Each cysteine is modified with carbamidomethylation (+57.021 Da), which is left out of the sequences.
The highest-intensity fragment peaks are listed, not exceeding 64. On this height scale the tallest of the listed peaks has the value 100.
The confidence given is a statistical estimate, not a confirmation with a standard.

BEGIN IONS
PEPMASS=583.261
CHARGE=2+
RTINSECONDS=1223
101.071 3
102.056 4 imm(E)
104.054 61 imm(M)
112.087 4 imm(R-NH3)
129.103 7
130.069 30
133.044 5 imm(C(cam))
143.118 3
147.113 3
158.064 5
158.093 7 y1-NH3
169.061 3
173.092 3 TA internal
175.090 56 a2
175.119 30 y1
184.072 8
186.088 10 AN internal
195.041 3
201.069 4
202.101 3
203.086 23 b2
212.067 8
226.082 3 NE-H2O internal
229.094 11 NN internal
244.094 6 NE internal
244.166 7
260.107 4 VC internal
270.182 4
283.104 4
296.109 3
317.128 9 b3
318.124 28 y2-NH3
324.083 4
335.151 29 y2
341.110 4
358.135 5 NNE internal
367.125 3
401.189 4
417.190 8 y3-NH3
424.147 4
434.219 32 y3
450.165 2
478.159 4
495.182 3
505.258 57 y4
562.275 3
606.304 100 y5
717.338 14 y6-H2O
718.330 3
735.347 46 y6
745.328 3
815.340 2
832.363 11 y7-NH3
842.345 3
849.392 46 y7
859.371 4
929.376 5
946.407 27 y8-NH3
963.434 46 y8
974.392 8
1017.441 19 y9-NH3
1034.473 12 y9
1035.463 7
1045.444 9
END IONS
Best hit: MANNETAVCR
Estimated probability: 0.99
Mods: only the fixed ones; Formula: C44H76N16O17S2; Monoisotopic mass: 1164.5016 Da; Share of listed intensity explained: 80%; Bonds covered: 9 of 9; Stretches of unproven order: none

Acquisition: Conditions of this sample: organism: Treponema sp. T19; material: cell pellet. Peptides were produced with trypsin as the protease. The mass spectrometer used for acquisition was Q Exactive.